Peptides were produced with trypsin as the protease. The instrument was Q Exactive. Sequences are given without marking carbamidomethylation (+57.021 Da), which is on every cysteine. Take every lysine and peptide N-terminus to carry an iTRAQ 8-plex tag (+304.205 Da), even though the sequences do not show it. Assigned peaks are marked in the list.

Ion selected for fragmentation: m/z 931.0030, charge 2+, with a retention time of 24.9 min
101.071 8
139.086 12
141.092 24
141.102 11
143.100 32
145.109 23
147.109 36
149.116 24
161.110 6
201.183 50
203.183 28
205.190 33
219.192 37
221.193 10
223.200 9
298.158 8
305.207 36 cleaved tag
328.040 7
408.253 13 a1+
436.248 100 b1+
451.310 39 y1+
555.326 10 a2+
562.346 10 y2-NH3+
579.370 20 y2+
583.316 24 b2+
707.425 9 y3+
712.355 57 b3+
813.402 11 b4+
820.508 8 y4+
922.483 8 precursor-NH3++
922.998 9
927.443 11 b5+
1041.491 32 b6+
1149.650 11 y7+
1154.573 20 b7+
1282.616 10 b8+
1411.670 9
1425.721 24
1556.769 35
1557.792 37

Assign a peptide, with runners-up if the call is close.
MFETNNLQQK, 0.99